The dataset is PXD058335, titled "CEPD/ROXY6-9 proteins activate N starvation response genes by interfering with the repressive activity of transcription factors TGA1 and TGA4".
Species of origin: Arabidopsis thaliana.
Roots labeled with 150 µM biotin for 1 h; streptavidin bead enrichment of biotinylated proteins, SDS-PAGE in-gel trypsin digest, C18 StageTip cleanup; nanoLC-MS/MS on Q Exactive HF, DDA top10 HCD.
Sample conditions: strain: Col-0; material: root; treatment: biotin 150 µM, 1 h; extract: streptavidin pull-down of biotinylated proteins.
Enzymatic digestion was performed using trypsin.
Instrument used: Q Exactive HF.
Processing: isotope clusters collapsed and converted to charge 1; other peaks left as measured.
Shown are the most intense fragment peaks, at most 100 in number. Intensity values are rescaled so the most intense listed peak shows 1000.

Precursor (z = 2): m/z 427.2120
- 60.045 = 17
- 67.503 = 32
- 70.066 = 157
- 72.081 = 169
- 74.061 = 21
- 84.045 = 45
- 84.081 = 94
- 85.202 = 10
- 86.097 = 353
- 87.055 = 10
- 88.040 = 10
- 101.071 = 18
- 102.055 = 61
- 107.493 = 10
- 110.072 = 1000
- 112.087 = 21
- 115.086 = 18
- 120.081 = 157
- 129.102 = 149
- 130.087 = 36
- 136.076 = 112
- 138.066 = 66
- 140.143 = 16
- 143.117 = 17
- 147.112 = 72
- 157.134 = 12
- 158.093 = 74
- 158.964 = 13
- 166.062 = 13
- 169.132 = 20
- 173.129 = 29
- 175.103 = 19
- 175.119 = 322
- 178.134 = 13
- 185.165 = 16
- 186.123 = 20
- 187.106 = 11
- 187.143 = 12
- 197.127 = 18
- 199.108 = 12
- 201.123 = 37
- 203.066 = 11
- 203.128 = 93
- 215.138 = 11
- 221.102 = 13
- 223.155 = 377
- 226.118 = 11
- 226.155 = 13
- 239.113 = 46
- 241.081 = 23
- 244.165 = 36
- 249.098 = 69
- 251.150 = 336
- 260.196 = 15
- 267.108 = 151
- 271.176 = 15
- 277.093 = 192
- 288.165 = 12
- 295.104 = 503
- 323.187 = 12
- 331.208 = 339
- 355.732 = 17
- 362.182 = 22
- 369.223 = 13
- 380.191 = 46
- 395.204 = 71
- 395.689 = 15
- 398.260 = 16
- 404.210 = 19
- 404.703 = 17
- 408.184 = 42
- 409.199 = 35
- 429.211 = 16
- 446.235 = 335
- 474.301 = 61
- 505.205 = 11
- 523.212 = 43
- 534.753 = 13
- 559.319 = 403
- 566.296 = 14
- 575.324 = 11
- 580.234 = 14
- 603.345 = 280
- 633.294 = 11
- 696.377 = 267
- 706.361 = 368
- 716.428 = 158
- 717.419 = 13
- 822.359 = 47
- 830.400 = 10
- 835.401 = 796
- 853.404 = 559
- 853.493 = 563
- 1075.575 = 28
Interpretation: (fo)-EHLDGVR - likely
Peak annotations:
110.072	imm. H
295.104	b2
559.319	y5
223.155	int HL-CO
86.097	imm. L/I
331.208	y3
251.150	int HL
446.235	y4
175.119	y1
696.377	y6
277.093	b2-H2O
72.081	imm. V
267.108	a2
158.093	y1-NH3
102.055	imm. E
380.191	a3
84.045	imm. E-H2O
523.212	b4
408.184	b3
112.087	imm. R-NH3
429.211	y4-NH3
580.234	b5
505.205	b4-H2O
88.040	imm. D